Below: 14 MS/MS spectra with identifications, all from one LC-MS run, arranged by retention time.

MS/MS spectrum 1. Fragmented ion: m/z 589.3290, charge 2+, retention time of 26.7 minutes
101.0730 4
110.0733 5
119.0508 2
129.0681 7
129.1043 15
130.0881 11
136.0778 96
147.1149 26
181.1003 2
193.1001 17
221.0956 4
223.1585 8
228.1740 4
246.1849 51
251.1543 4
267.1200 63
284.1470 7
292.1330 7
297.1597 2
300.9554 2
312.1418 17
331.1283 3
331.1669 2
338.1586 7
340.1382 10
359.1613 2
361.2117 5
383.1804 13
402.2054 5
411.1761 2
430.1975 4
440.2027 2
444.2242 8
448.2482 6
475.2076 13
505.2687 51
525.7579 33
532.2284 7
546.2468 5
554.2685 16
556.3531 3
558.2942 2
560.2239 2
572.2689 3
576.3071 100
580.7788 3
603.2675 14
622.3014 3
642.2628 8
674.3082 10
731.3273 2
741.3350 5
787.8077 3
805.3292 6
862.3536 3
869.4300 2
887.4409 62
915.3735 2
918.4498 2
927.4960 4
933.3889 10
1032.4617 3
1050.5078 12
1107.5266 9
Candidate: HIQDQPAQIK [probable, 90%]
Modifications: none
Formula: C51H84N16O16
Protein match: Ribonuclease HIII (rnhC, A0AAW8RFX8)
Location: 216-225
Annotated peaks: 101.0730 -> Imm-Q; 110.0733 -> Imm-H; 129.1043 -> y1-H2O+; 130.0881 -> y1-NH3+; 147.1149 -> y1+; 223.1585 -> a2+; 251.1543 -> b2+; 556.3531 -> y5+; 622.3014 -> b5+; 918.4498 -> b8+; 927.4960 -> y8+

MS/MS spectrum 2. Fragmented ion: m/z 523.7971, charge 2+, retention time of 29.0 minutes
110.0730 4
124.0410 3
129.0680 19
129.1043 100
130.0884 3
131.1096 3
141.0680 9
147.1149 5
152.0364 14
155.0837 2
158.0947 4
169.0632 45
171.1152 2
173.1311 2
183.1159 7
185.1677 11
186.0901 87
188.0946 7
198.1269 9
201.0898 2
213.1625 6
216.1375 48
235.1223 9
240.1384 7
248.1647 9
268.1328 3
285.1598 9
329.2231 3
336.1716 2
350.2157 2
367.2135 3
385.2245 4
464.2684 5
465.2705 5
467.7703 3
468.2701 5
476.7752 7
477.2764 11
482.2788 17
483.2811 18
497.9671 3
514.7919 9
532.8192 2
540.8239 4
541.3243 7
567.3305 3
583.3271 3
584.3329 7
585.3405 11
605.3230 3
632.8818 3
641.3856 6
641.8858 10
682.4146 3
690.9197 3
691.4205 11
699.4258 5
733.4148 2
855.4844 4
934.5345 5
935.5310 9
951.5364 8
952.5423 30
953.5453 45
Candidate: EALKSELEK [probable, 90%]
Modifications: none
Formula: C45H79N11O17
Annotated peaks: 129.1043 -> y1-H2O+; 130.0884 -> y1-NH3+; 147.1149 -> y1+; 201.0898 -> b2+; 367.2135 -> y6++; 514.7919 -> prec-H2O++; 605.3230 -> y5+; 733.4148 -> y6+

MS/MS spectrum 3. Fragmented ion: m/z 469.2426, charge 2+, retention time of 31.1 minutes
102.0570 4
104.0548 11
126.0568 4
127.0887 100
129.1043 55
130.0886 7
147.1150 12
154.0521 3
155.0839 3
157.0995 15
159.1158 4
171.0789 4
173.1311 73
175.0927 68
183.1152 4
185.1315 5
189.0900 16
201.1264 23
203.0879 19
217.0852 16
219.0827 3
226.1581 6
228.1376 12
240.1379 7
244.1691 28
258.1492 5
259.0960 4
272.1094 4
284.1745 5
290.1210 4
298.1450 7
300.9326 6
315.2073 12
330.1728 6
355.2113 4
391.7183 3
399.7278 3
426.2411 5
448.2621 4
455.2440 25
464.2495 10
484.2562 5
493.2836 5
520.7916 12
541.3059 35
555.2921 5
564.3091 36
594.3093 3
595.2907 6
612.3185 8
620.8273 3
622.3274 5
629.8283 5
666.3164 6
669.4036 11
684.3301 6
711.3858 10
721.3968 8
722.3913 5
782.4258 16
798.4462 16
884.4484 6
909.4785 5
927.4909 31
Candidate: SEVEAFQK [probable, 90%]
Modifications: none
Formula: C41H64N10O15
Annotated peaks: 102.0570 -> Imm-E; 129.1043 -> y1-H2O+; 130.0886 -> y1-NH3+; 147.1150 -> y1+; 189.0900 -> a2+; 217.0852 -> b2+; 258.1492 -> y2-NH3+; 298.1450 -> b3-H2O+; 493.2836 -> y4+; 622.3274 -> y5+; 721.3968 -> y6+

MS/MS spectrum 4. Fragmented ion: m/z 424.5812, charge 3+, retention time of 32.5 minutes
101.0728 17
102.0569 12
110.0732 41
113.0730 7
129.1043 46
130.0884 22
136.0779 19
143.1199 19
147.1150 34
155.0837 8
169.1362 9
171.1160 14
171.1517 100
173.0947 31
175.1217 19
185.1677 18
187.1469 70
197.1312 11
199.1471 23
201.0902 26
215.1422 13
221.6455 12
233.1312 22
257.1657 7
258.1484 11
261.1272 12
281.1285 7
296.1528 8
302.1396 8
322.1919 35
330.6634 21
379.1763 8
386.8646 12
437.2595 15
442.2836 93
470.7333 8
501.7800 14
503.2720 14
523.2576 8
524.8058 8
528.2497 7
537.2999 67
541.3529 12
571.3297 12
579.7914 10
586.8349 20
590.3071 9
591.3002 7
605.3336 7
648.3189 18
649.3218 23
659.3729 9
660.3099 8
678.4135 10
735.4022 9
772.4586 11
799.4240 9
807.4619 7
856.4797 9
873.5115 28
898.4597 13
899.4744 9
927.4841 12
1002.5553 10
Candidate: VVAETLRPMQK [confident, 99%]
Modifications: none
Formula: C55H98N16O16S
Protein match: Glutamate racemase (murI, A0A2R8A1S9)
Location: 164-174
Annotated peaks: 101.0728 -> Imm-Q; 102.0569 -> Imm-E; 129.1043 -> y1-H2O+; 130.0884 -> y1-NH3+; 147.1150 -> y1+; 171.1517 -> a2+; 199.1471 -> b2+; 257.1657 -> y2-H2O+; 258.1484 -> y2-NH3+; 302.1396 -> internal AET; 437.2595 -> y7++; 501.7800 -> y8++; 503.2720 -> y4+; 537.2999 -> y9++; 586.8349 -> y10++; 659.3729 -> y5+; 772.4586 -> y6+; 856.4797 -> y7-NH3+; 873.5115 -> y7+; 1002.5553 -> y8+

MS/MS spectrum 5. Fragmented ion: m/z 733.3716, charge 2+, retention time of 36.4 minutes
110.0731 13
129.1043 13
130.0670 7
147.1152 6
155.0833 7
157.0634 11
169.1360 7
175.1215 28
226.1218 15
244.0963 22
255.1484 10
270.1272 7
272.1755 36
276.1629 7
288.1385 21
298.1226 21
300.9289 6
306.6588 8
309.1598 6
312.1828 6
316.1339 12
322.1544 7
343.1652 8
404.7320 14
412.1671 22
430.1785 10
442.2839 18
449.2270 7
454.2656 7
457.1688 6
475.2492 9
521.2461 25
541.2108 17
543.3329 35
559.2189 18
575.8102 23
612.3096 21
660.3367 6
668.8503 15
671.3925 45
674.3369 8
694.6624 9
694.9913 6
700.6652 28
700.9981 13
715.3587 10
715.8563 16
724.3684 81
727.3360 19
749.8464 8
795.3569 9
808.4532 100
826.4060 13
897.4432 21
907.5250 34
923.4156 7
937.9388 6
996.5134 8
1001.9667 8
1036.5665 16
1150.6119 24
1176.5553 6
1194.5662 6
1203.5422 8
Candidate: EWNEVHQTGLPR [confident, 99%]
Modifications: none
Formula: C64H96N20O20
Protein match: Threonine synthase (CKN69_07980, A0A7Z8G589)
Location: 199-210
Annotated peaks: 110.0731 -> Imm-H; 175.1215 -> y1+; 244.0963 -> internal NE; 255.1484 -> y2-NH3+; 272.1755 -> y2+; 288.1385 -> a2+; 298.1226 -> b2-H2O+; 316.1339 -> b2+; 343.1652 -> internal NEV; 404.7320 -> y7++; 412.1671 -> b3-H2O+; 430.1785 -> b3+; 442.2839 -> y4+; 454.2656 -> y8++; 541.2108 -> b4-H2O+; 543.3329 -> y5+; 559.2189 -> b4+; 575.8102 -> y10++; 660.3367 -> y11-NH3++; 668.8503 -> y11++; 671.3925 -> y6+; 724.3684 -> prec-H2O++; 795.3569 -> b6+; 808.4532 -> y7+; 907.5250 -> y8+; 923.4156 -> b7+; 1036.5665 -> y9+; 1150.6119 -> y10+; 1176.5553 -> b10-H2O+; 1194.5662 -> b10+
Apparently also in the isolation window: VPGATFQDTNGDVAVDHYHR/3 at m/z 733.69, with 312.1828 -> y2+; 475.2492 -> y3+; 612.3096 -> y4+; 727.3360 -> y5+; 826.4060 -> y6+; 897.4432 -> y7+; 996.5134 -> y8+; 1203.5422 -> b12+

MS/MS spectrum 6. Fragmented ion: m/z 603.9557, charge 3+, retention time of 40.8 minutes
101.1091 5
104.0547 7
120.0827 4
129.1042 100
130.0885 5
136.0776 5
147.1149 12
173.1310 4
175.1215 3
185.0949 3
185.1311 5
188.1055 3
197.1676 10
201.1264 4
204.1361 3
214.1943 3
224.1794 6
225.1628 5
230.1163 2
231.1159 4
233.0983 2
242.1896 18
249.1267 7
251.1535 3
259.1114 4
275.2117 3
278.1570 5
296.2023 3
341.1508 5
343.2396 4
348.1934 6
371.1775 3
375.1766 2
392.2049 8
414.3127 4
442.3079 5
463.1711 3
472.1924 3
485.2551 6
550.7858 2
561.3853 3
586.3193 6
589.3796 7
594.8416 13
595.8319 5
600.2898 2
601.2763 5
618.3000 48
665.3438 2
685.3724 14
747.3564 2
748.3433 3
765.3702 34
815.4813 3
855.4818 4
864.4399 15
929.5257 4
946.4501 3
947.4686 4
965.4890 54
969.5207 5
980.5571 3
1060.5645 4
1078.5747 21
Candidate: EFGM[Oxidation]SAAMNGISLHGGSK [probable, 90%]
Modifications: oxidation on M4
Formula: C75H120N22O26S2
Protein match: Transketolase (tkt, A0AAW8R8E8)
Location: 410-427
Annotated peaks: 101.1091 -> Imm-K; 104.0547 -> Imm-M; 120.0827 -> Imm-F; 129.1042 -> y1-H2O+; 130.0885 -> y1-NH3+; 147.1149 -> y1+; 249.1267 -> a2+; 259.1114 -> b2-H2O+; 348.1934 -> y4+; 463.1711 -> b4-H2O+; 485.2551 -> y5+; 550.7858 -> y11++; 665.3438 -> y14++; 685.3724 -> y7+; 855.4818 -> y9+; 969.5207 -> y10+
Apparently also in the isolation window: KLTVFPENMK/2 at m/z 603.84, with 242.1896 -> b2+; 278.1570 -> y2+; 343.2396 -> b3+; 392.2049 -> y3+; 442.3079 -> b4+; 589.3796 -> b5+; 618.3000 -> y5+; 765.3702 -> y6+; 815.4813 -> b7+; 864.4399 -> y7+; 929.5257 -> b8+; 965.4890 -> y8+; 1060.5645 -> b9+; 1078.5747 -> y9+

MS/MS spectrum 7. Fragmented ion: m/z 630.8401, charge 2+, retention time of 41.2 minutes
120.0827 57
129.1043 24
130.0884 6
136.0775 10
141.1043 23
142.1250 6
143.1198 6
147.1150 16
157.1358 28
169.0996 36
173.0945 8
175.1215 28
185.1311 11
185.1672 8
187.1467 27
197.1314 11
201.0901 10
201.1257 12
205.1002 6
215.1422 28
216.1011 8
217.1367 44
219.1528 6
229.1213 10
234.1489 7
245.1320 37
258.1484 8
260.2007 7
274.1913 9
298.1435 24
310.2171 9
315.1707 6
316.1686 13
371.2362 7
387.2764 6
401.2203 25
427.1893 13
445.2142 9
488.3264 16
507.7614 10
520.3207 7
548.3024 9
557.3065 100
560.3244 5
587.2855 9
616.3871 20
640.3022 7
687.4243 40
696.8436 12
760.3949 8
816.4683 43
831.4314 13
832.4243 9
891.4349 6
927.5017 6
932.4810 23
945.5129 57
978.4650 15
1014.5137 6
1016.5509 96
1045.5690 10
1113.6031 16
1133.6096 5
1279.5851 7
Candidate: FPAEEAQTIVR [confident, 99%]
Modifications: none
Formula: C56H89N15O18
Protein match: DNA ligase (ligA, A0A7Z8D0D8)
Location: 315-325
Annotated peaks: 120.0827 -> Imm-F; 141.1043 -> internal PA-CO; 169.0996 -> internal PA; 173.0945 -> internal AE-CO; 175.1215 -> y1+; 187.1467 -> internal TI-CO; 197.1314 -> internal TI-H2O; 201.0901 -> internal AE; 215.1422 -> internal TI; 217.1367 -> a2+; 245.1320 -> b2+; 274.1913 -> y2+; 298.1435 -> internal PAE; 316.1686 -> b3+; 387.2764 -> y3+; 427.1893 -> internal PAEE; 445.2142 -> b4+; 488.3264 -> y4+; 548.3024 -> y10-H2O++; 557.3065 -> y10++; 616.3871 -> y5+; 687.4243 -> y6+; 816.4683 -> y7+; 927.5017 -> y8-H2O+; 945.5129 -> y8+; 1016.5509 -> y9+; 1113.6031 -> y10+

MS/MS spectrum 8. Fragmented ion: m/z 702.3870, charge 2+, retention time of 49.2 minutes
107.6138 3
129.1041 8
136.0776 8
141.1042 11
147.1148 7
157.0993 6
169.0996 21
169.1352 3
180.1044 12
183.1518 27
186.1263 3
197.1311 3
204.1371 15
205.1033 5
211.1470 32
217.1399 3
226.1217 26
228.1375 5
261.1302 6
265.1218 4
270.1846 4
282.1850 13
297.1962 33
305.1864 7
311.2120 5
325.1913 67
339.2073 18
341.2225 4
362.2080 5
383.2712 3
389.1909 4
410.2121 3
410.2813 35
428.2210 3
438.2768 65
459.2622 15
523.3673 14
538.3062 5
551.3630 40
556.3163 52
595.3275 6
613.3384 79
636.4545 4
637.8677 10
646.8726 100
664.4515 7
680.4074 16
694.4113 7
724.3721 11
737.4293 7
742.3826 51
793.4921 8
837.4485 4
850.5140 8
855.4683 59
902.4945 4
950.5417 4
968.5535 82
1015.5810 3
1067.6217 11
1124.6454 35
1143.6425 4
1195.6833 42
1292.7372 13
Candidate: LM[Oxidation]QLEIEEAALK [probable, 90%]
Modifications: oxidation on M2
Formula: C61H106N14O21S
Annotated peaks: 129.1041 -> y1-H2O+; 147.1148 -> y1+; 197.1311 -> b2-CH4SO+; 261.1302 -> b2+; 325.1913 -> b3-CH4SO+; 389.1909 -> b3+; 438.2768 -> b4-CH4SO+; 680.4074 -> b6-CH4SO+; 902.4945 -> y8+; 1015.5810 -> y9+; 1143.6425 -> y10+

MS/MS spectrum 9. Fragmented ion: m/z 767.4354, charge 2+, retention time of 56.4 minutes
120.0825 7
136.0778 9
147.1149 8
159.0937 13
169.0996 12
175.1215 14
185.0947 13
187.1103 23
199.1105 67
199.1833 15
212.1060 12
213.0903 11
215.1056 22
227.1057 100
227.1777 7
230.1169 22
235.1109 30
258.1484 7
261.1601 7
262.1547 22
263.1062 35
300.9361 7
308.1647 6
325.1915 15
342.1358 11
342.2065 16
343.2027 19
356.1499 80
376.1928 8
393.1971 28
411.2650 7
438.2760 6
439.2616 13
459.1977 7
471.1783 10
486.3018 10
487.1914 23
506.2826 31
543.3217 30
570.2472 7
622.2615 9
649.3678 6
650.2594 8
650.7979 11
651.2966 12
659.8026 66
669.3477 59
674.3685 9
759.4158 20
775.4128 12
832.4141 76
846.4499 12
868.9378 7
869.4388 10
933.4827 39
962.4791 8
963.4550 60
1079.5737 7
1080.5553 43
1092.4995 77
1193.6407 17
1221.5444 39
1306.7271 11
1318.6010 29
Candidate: LLDITTIDYPIEK [probable, 90%]
Modifications: none
Formula: C71H116N14O23
Annotated peaks: 136.0778 -> Imm-Y; 147.1149 -> y1+; 199.1833 -> a2+; 227.1777 -> b2+; 258.1484 -> y2-H2O+; 342.2065 -> b3+; 486.3018 -> y4+; 649.3678 -> y5+; 1079.5737 -> y9+
Apparently also in the isolation window: VDPEEMYYLMSR/2 at m/z 766.85, with 175.1215 -> y1+; 215.1056 -> b2+; 262.1547 -> y2+; 393.1971 -> y3+; 506.2826 -> y4+; 570.2472 -> b5+; 669.3477 -> y5+; 832.4141 -> y6+; 963.4550 -> y7+; 1092.4995 -> y8+; 1221.5444 -> y9+; 1318.6010 -> y10+

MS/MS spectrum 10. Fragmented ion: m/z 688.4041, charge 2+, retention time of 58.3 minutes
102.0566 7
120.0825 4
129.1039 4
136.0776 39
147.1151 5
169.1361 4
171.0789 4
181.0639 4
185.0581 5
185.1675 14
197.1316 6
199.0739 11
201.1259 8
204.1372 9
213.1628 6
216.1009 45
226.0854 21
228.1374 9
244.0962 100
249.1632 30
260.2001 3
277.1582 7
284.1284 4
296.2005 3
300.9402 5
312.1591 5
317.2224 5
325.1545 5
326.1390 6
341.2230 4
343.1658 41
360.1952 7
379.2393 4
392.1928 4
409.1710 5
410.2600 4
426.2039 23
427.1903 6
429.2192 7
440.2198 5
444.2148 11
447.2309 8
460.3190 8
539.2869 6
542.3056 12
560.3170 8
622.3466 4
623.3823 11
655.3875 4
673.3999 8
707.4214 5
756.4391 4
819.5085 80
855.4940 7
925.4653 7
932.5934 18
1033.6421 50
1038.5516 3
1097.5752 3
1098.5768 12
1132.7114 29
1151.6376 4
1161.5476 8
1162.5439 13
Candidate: NEVTLPVYSILK [confident, 99%]
Modifications: none
Formula: C64H106N14O19
Protein match: Capsular biosynthesis protein (CKN69_01935, A0A7Z8G6P2)
Location: 370-381
Annotated peaks: 102.0566 -> Imm-E; 129.1039 -> y1-H2O+; 136.0776 -> Imm-Y; 147.1151 -> y1+; 169.1361 -> internal PV-CO; 197.1316 -> internal PV; 201.1259 -> internal VT; 216.1009 -> a2+; 226.0854 -> b2-H2O+; 244.0962 -> b2+; 260.2001 -> y2+; 325.1545 -> b3-H2O+; 326.1390 -> b3-NH3+; 343.1658 -> b3+; 360.1952 -> internal PVY; 410.2600 -> y7++; 426.2039 -> b4-H2O+; 427.1903 -> b4-NH3+; 444.2148 -> b4+; 447.2309 -> internal PVYS; 460.3190 -> y4+; 539.2869 -> b5-H2O+; 560.3170 -> internal PVYSI; 623.3823 -> y5+; 673.3999 -> internal PVYSIL; 819.5085 -> y7+; 932.5934 -> y8+; 1033.6421 -> y9+; 1132.7114 -> y10+

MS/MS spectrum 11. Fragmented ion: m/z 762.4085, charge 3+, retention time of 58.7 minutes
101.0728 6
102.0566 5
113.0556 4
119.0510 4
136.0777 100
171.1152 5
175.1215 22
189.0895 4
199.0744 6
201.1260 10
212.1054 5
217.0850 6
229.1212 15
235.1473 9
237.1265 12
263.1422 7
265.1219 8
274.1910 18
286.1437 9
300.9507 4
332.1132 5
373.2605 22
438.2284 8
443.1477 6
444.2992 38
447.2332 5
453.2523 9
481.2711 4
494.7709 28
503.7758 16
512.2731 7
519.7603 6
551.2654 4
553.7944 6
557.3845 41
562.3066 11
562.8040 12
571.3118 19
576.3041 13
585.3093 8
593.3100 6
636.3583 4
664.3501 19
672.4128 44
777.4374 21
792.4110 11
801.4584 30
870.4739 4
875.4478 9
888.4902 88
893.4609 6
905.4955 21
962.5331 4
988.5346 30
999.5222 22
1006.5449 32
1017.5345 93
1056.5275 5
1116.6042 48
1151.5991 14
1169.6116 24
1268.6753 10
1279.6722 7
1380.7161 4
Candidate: IGDIGHAIQTYVESEDLAVVR [confident, 99%]
Modifications: none
Formula: C100H161N27O34
Protein match: Methionine aminopeptidase (map, A0A7Z8D0P1)
Location: 143-163
Annotated peaks: 101.0728 -> Imm-Q; 102.0566 -> Imm-E; 136.0777 -> Imm-Y; 171.1152 -> b2+; 175.1215 -> y1+; 189.0895 -> internal ES-CO; 199.0744 -> internal ES-H2O; 201.1260 -> internal DI-CO; 217.0850 -> internal ES; 229.1212 -> internal DI; 235.1473 -> internal YV-CO; 237.1265 -> internal TY-CO; 263.1422 -> internal YV; 265.1219 -> internal TY; 274.1910 -> y2+; 286.1437 -> b3+; 332.1132 -> internal SED; 373.2605 -> y3+; 444.2992 -> y4+; 453.2523 -> b9++; 494.7709 -> b10-H2O++; 503.7758 -> b10++; 557.3845 -> y5+; 576.3041 -> b11-H2O++; 585.3093 -> b11++; 593.3100 -> b6+; 636.3583 -> a7+; 664.3501 -> b7+; 672.4128 -> y6+; 777.4374 -> b8+; 801.4584 -> y7+; 870.4739 -> y8-H2O+; 888.4902 -> y8+; 905.4955 -> b9+; 988.5346 -> b10-H2O+; 999.5222 -> y9-H2O+; 1006.5449 -> b10+; 1017.5345 -> y9+; 1116.6042 -> y10+; 1151.5991 -> b11-H2O+; 1169.6116 -> b11+; 1268.6753 -> b12+; 1279.6722 -> y11+; 1380.7161 -> y12+

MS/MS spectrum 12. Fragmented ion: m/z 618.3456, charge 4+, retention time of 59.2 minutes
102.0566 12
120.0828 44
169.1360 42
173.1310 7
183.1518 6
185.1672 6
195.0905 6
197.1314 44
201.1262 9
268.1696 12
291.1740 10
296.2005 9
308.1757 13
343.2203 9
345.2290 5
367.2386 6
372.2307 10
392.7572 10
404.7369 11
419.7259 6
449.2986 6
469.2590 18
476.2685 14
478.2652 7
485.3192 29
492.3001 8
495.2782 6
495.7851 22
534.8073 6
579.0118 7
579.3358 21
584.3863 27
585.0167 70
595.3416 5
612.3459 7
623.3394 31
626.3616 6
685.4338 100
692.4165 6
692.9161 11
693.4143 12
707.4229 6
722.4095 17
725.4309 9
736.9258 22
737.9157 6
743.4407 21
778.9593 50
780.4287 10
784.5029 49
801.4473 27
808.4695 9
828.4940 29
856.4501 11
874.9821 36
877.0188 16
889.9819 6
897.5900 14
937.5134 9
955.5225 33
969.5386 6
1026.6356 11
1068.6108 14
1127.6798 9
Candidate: HGIPAFVFESLRPTPELSFAVR [confident, 99%]
Modifications: none
Formula: C116H176N30O30
Annotated peaks: 102.0566 -> Imm-E; 120.0828 -> Imm-F; 195.0905 -> b2+; 268.1696 -> internal GIP; 308.1757 -> b3+; 345.2290 -> y3+; 476.2685 -> b5+; 492.3001 -> y4+; 579.3358 -> y5+; 595.3416 -> a6+; 623.3394 -> b6+; 692.4165 -> y6+; 693.4143 -> y12++; 722.4095 -> b7+; 736.9258 -> y13++; 801.4473 -> y14++; 874.9821 -> y15++; 889.9819 -> b16++; 937.5134 -> b17-H2O++

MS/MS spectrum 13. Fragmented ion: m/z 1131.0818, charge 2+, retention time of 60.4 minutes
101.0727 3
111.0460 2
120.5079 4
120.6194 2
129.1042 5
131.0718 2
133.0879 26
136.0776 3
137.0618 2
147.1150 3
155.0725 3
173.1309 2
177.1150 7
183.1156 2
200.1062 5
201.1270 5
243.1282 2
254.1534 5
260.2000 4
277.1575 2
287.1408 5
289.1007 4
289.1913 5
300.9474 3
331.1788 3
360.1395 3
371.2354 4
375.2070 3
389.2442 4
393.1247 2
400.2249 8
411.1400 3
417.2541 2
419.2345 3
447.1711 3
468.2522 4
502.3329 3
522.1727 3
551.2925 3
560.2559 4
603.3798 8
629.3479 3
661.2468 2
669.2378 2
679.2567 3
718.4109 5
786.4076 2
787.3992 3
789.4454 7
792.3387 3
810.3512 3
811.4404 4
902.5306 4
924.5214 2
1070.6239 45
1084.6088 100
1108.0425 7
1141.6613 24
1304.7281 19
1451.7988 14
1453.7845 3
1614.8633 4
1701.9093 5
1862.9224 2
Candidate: LSAQC[Carbamidomethyl]SYFYAPALADTIELK [confident, 99%]
Modifications: carbamidomethylation on C5
Formula: C103H157N23O32S
Annotated peaks: 101.0727 -> Imm-Q; 129.1042 -> y1-H2O+; 136.0776 -> Imm-Y; 147.1150 -> y1+; 173.1309 -> a2+; 183.1156 -> b2-H2O+; 200.1062 -> internal AQ; 201.1270 -> b2+; 254.1534 -> b3-H2O+; 260.2000 -> y2+; 287.1408 -> internal SAQ; 289.1007 -> internal QC[Carbamidomethyl]; 360.1395 -> internal AQC[Carbamidomethyl]; 371.2354 -> y3-H2O+; 389.2442 -> y3+; 400.2249 -> b4+; 411.1400 -> internal C[Carbamidomethyl]SY; 447.1711 -> internal SAQC[Carbamidomethyl]; 468.2522 -> internal PALAD; 502.3329 -> y4+; 560.2559 -> b5+; 603.3798 -> y5+; 718.4109 -> y6+; 789.4454 -> y7+; 792.3387 -> b7-H2O+; 810.3512 -> b7+; 902.5306 -> y8+; 1070.6239 -> y10+; 1141.6613 -> y11+; 1304.7281 -> y12+; 1451.7988 -> y13+; 1614.8633 -> y14+; 1701.9093 -> y15+

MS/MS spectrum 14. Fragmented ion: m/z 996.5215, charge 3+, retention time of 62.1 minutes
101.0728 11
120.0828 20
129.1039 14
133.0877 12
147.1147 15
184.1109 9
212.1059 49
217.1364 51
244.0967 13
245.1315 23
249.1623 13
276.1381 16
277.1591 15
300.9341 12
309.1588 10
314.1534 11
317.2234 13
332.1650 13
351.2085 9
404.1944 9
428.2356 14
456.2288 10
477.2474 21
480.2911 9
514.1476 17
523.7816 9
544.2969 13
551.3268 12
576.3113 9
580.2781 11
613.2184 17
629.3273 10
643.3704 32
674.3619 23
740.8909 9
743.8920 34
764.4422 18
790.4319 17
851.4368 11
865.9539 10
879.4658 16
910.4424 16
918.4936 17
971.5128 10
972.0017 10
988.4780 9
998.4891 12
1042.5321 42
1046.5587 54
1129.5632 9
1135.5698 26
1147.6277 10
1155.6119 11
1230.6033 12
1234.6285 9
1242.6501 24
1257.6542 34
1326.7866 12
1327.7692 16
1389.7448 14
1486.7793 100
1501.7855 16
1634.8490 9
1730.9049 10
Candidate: KQVGMVFQQPNPFPFSIYDNVAYGLK [confident, 99%]
Modifications: none
Formula: C141H207N33O37S
Protein match: Phosphate ABC transporter ATP-binding protein (pstB, A0A2R7ZY39)
Location: 88-113
Annotated peaks: 101.0728 -> Imm-Q; 120.0828 -> Imm-F; 129.1039 -> y1-H2O+; 147.1147 -> y1+; 184.1109 -> internal PN-CO; 212.1059 -> internal PN; 217.1364 -> internal PF-CO; 245.1315 -> internal PF; 249.1623 -> internal IY-CO; 276.1381 -> internal FQ; 277.1591 -> internal IY; 309.1588 -> internal PNP; 314.1534 -> internal PFS-H2O; 317.2234 -> y3+; 332.1650 -> internal PFS; 456.2288 -> internal PNPF; 480.2911 -> y4+; 523.7816 -> b9++; 544.2969 -> b5+; 551.3268 -> y5+; 629.3273 -> b11++; 643.3704 -> b6+; 743.8920 -> y13++; 764.4422 -> y7+; 790.4319 -> b7+; 865.9539 -> y15++; 879.4658 -> y8+; 918.4936 -> b8+; 971.5128 -> y17++; 1042.5321 -> y9+; 1046.5587 -> b9+; 1155.6119 -> y10+; 1242.6501 -> y11+; 1257.6542 -> b11+; 1486.7793 -> y13+; 1501.7855 -> b13+; 1730.9049 -> y15+

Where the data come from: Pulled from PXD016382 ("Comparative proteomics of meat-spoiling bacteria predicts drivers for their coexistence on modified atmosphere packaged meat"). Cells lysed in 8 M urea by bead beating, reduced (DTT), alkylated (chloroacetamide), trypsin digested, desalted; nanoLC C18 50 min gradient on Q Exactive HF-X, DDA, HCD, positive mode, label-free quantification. Recorded for this sample: material: bacterial cells; medium: meat simulation medium; time: exponential growth phase. Cleavage enzyme: trypsin. Instrument and fragmentation method: Q Exactive HF-X, HCD.